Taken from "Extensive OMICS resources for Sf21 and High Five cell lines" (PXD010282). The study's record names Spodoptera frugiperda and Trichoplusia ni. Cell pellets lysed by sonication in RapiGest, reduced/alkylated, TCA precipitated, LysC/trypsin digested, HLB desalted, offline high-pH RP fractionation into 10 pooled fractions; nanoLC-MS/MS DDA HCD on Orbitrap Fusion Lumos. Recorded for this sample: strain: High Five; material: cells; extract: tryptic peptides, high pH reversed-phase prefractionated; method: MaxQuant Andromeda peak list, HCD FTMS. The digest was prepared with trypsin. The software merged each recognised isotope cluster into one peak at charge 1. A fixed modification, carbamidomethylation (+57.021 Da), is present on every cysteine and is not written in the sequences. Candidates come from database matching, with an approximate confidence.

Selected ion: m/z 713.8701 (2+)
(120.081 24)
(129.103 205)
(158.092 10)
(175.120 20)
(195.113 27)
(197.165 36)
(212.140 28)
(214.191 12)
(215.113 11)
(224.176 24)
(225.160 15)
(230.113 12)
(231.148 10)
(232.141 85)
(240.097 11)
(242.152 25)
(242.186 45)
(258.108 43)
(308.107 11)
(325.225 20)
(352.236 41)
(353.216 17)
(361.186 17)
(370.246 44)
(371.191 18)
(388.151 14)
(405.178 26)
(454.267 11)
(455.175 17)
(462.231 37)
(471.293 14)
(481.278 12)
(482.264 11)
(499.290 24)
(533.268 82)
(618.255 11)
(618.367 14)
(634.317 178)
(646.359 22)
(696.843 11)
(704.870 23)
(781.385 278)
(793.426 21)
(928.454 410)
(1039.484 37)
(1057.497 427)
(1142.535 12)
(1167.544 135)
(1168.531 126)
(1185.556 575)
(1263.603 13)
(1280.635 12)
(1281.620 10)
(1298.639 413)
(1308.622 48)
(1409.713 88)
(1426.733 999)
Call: KLQEFFTATEGR 99%
Mods: none
Error: +0.3 ppm
Bond coverage: 11 of 11
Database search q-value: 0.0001
Organism: Trichoplusia ni
Residues whose order the peaks leave open: none
Fragment annotation: y1 at 175.12, y2 at 232.14, y3 at 361.19, y4 at 462.23, y5 at 533.27, y6 at 634.32, y7 at 781.39, y8 at 928.45, y9 at 1057.50, y10 at 1185.56, y11 at 1298.64, b2 at 242.19, b3 at 370.25, b4 at 499.29, b5 at 646.36, b6 at 793.43, y1-NH3 at 158.09, y2-NH3 at 215.11, y9-H2O at 1039.48, y10-H2O at 1167.54, y10-NH3 at 1168.53, y11-H2O at 1280.64, y11-NH3 at 1281.62, b2-H2O at 224.18, b2-NH3 at 225.16, b3-H2O at 352.24, b3-NH3 at 353.22, b4-H2O at 481.28, b4-NH3 at 482.26, a2 at 214.19, a4 at 471.29, parent-H2O++ at 704.87, parent at 1426.73, internal QE-CO at 230.11, internal QE-H2O at 240.10, internal LQ at 242.15, internal QE at 258.11, internal LQE at 371.19, internal QEF at 405.18, imm. F at 120.08